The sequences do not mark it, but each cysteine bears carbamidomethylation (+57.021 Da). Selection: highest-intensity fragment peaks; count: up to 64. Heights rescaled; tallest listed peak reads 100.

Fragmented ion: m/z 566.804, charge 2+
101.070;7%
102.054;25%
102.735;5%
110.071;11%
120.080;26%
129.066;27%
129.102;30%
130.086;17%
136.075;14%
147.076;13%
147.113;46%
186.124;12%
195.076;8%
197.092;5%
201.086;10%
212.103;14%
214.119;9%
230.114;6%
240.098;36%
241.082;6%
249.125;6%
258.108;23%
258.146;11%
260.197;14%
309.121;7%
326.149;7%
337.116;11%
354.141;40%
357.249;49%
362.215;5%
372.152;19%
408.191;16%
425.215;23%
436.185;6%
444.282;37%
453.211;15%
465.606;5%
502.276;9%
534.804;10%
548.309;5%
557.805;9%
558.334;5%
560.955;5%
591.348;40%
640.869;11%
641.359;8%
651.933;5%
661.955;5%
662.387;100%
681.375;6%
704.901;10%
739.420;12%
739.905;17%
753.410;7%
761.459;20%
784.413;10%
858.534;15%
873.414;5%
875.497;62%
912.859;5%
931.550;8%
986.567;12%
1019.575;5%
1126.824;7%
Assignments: y1 (147.11), y2 (260.20), y3 (357.25), y4 (444.28), y5 (591.35), y6 (662.39), y7 (761.46), y8 (875.50), b2 (258.11), b3 (372.15), b8 (873.41), y1-H2O (129.10), y1-NH3 (130.09), b2-H2O (240.10), b2-NH3 (241.08), b3-H2O (354.14), b4-H2O (453.21), a1 (102.05), a2 (230.11), int(NV-CO) (186.12), int(NV) (214.12), immonium Q (101.07), immonium F (120.08)
Rank 1: EQNVAFSPLK (0.99)
PTMs: none; Explained intensity: 62%; Backbone bonds with an ion: 8 of 9; From protein: Dihydropyrimidine dehydrogenase [NADP(+)] (DPYD, Q12882); Position in protein: 899-908; Species: Homo sapiens

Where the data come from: The sample was sourced from Homo sapiens. Enzymatic digestion was performed using trypsin. The spectra were recorded with HCD fragmentation.